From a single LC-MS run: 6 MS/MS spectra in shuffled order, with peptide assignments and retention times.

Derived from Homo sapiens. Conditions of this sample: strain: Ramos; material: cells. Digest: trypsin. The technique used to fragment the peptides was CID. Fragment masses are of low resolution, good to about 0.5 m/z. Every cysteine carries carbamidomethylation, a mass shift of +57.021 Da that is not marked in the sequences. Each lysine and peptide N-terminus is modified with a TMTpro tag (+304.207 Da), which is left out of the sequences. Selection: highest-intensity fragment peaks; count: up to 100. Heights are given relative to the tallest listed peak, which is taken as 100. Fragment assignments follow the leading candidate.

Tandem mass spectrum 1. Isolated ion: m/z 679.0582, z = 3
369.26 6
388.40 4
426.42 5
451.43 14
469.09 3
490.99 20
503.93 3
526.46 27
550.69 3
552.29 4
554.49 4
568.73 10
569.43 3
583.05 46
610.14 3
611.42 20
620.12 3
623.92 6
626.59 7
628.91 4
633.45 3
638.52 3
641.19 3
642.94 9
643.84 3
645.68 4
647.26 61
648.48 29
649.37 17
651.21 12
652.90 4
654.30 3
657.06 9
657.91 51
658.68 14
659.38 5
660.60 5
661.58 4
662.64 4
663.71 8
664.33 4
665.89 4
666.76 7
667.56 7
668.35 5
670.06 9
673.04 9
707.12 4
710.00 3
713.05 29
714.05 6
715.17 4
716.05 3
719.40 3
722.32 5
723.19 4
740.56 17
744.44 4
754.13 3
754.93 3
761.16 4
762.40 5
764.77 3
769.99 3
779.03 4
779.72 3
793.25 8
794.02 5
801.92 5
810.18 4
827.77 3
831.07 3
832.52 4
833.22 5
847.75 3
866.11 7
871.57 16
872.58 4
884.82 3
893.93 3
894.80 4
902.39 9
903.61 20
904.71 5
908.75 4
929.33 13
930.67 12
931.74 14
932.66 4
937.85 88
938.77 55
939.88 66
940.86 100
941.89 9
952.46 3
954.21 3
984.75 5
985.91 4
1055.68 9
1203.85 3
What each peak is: y1 +K 451.43, y2 +C 611.42, y3 +E 740.56, y4 +M 871.57, y6 +AL 1055.68, b3^2+ +KNE 490.99, b4^2+ +A 526.46, b5^2+ +L 583.05, b7^2+ +ME 713.05, b8^2+ +C 793.25, y4 isotope 872.58
Peptide matches: {"KNEALMECK": "99%"}
Recorded at 34.6 min

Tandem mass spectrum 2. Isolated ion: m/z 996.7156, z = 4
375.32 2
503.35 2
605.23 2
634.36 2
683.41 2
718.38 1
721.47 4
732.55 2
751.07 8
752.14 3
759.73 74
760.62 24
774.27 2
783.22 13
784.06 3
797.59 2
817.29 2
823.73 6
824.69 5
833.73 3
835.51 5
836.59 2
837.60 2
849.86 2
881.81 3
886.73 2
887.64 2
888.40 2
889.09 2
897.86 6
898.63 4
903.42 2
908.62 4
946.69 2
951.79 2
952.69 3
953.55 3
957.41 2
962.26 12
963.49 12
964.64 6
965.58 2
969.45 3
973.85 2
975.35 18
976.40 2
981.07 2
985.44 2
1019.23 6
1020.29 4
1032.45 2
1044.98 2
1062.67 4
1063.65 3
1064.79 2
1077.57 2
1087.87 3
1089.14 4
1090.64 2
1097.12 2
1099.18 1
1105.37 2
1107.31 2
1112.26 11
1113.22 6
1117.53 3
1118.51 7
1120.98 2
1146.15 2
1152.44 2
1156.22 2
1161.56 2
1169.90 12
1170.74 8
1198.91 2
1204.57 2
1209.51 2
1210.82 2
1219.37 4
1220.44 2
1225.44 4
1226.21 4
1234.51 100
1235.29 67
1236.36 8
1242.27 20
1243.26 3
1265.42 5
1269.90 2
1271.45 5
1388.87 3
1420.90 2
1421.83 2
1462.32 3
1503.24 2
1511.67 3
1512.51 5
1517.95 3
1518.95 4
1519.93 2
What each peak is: y3 +LSR 375.32, y5 +MQ 634.36, y6 +S 721.47, y7 +N 835.51, y8 +Q 963.49, y9 +V 1062.67, y10 +F 1209.51, y13^2+ +PPN 759.73, b10^2+ 783.22, b13^2+ +TQE 962.26, b16^2+ +GGW 1112.26, b17^2+ +D 1169.90, b18^2+ +E 1234.51, y7 isotope 836.59, y8 isotope 964.64, y9 isotope 1063.65
Peptide matches: {"GGYYYYHNLETQEGGWDEPPNFVQNSMQLSR": "99%"}
Recorded at 112.7 min

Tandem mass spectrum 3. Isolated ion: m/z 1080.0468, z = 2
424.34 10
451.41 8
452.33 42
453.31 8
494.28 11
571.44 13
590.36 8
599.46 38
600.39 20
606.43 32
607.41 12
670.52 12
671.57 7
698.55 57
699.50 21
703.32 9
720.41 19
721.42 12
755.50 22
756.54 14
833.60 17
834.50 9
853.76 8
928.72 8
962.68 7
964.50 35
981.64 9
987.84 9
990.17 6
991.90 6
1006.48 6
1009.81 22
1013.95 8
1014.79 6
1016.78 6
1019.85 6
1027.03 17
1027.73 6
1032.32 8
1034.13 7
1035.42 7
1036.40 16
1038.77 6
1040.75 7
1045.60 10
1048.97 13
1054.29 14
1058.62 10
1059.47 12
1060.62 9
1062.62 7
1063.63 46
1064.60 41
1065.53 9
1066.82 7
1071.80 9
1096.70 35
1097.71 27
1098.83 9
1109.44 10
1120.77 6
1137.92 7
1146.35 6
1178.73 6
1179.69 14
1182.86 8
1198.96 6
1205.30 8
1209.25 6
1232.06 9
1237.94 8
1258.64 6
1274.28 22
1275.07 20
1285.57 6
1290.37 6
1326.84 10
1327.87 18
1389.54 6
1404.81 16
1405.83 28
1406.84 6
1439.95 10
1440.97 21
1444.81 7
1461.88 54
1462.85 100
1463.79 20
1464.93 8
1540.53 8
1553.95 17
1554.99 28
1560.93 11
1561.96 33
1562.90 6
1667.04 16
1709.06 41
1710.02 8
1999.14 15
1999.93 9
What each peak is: y3 +NYR 452.33, y5 +PG 606.43, y6 +N 720.41, y7 +I 833.60, y8 +E 962.68, y9 +T 1063.63, y10 +D 1178.73, y12 +PE 1404.81, y13 +G 1461.88, y14 +V 1560.93, b2 +FF 599.46, b3 +V 698.55, b4 +G 755.50, b6 +PE 981.64, b7 +D 1096.70, b9 +TE 1326.84, b10 +I 1439.95, b11 +N 1553.95, y9-H2O 1045.60, y13-NH3 1444.81, b8-H2O 1179.69, a1 424.34, a2 571.44, a3 670.52, y6-NH3 or y12^2+ 703.32, y3 isotope 453.31, b2 isotope 600.39, y5 isotope 607.41, b3 isotope 699.50, y6 isotope 721.42, b4 isotope 756.54, b7 isotope 1097.71
Peptide matches: {"FFVGPEDTEINPGNYR": "99%"}
Recorded at 104.9 min

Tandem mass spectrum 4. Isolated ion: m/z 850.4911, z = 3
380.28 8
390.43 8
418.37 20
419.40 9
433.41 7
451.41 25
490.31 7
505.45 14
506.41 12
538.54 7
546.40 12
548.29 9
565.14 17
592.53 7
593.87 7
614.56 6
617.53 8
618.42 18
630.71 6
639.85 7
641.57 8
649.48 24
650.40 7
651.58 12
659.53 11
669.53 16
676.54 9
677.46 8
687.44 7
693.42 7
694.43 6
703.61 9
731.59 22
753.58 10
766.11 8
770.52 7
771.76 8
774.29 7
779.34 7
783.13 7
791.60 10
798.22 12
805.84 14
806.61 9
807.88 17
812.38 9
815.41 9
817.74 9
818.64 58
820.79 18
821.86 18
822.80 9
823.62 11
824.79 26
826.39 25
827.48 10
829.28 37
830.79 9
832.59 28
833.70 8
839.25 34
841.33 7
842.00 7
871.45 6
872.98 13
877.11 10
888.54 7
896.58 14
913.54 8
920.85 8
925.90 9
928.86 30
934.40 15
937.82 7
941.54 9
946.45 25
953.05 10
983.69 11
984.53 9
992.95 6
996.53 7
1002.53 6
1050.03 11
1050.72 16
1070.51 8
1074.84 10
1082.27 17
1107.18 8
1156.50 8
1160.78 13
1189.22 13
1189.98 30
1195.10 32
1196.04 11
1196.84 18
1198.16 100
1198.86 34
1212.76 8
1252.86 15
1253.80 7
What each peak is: y1 +K 451.41, y5^2+ 592.53, y9^2+ 821.86, y12^2+ +IFT 1002.53, b2 +QL 546.40, b3 +I 659.53, b8 1252.86, b11^2+ +NGK 928.86, b12^2+ +E 992.95, y2-NH3 or y9^3+ 548.29, b8 isotope 1253.80
Peptide matches: {"QLIFTTEDNGKENK": "99%"}
Recorded at 60.4 min

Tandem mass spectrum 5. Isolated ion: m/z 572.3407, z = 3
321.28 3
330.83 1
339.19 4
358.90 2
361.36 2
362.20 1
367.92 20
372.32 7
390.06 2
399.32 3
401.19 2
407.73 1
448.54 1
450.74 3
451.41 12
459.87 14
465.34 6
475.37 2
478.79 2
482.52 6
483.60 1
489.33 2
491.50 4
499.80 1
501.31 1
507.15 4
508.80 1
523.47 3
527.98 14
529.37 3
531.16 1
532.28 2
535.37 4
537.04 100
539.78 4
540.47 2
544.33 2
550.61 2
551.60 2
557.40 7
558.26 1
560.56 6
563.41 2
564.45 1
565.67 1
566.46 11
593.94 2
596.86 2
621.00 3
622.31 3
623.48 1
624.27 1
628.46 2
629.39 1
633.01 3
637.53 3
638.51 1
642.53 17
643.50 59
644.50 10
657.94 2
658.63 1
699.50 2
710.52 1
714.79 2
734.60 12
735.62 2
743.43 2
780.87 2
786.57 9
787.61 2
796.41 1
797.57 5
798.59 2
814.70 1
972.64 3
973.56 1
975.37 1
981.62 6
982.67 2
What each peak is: y1 +K 451.41, y2 +D 566.46, y3 +A 637.53, y4 +P 734.60, y4^2+ 367.92, y6^2+ +PS 459.87, y8^2+ +PG 537.04, y10^2+ +PA 621.00, b2 +GL 475.37, b4 +PA 643.50, b6 +PG 797.57, b6^2+ 399.32, b8 +PS 981.62, b8^2+ 491.50, b11^2+ +PAD 633.01, y8-H2O^2+ 527.98, y3 isotope 638.51, b4 isotope 644.50, y4 isotope 735.62, b6 isotope 798.59, b8 isotope 982.67
Peptide matches: {"GLPAPGPSPADK": "99%"}
Recorded at 46.5 min

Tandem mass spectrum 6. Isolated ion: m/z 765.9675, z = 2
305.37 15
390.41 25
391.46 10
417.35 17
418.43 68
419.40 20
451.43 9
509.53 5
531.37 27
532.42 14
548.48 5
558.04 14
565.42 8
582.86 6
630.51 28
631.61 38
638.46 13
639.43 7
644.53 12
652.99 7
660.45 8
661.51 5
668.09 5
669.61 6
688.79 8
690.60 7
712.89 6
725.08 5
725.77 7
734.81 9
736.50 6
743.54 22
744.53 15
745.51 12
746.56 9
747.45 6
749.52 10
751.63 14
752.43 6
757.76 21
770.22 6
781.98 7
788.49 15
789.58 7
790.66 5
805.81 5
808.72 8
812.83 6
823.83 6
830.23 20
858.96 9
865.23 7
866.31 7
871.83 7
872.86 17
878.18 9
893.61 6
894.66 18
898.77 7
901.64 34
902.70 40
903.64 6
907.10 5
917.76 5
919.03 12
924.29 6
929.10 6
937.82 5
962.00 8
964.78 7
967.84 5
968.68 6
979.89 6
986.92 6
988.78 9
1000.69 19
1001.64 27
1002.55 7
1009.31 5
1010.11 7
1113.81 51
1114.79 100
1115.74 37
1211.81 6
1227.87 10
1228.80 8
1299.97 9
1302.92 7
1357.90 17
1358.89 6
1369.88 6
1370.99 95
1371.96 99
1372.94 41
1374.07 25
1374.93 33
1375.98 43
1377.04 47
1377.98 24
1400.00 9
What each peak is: y3 +LER 417.35, y5 +NE 660.45, y6 +Q 788.49, y7 +L 901.64, y7^2+ 451.43, y8 +V 1000.69, y9 +L 1113.81, b1 +I 418.43, b2 +L 531.37, b3 +V 630.51, b4 +L 743.54, b5 +Q 871.83, b7 +NE 1114.79, b8 +L 1227.87, b4-H2O 725.77, b6-H2O 967.84, b6-NH3 968.68, a1 390.41, b1 isotope 419.40, y6 isotope 789.58, b7 isotope 1115.74, b8 isotope 1228.80
Peptide matches: {"ILVLQNELER": "99%"}
Recorded at 99.5 min